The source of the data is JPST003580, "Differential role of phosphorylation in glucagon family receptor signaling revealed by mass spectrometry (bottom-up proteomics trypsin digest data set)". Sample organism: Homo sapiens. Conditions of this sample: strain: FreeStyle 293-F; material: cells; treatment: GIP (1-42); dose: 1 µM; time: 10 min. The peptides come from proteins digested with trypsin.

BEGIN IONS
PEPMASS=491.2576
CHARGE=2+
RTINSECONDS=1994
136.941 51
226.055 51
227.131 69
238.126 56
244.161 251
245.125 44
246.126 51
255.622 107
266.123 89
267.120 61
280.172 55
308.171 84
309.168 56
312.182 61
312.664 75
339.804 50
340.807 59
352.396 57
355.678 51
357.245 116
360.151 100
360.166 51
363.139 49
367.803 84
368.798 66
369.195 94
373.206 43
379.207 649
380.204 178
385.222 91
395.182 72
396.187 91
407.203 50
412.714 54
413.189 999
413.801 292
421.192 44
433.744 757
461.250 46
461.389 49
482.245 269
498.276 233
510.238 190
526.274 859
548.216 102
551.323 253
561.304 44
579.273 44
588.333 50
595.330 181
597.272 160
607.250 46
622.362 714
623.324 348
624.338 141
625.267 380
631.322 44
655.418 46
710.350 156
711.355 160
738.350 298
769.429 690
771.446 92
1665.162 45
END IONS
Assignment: DPFAH(cam)LPK [0.90]
Formula: C46H68N12O12; Calculated mass: 980.5080 Da; Precursor mass error: -7.4 ppm; Matched intensity: 69%; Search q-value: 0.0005; Source protein: Elongation factor 1-gamma (EEF1G, P26641); Position in protein: 278-285; Protein's organism: Homo sapiens; Observed mass: 980.501 Da; Order not fixed by the main ion series: P7-K8
Fragment matches:
244.161: y2
357.245: y3
551.323: y4
622.362: y5
769.429: y6
385.222: y6²⁺
433.744: y7²⁺
360.151: b3
625.267: b5
738.350: b6
607.250: b5-H2O
597.272: a5
482.245: p-H2O²⁺
238.126: internal AH(cam)-CO
245.125: internal PF
266.123: internal AH(cam)
280.172: internal H(cam)L-CO
308.171: internal H(cam)L
379.207: internal AH(cam)L
413.189: internal FAH(cam)
510.238: internal PFAH(cam)
526.274: internal FAH(cam)L
623.324: internal PFAH(cam)L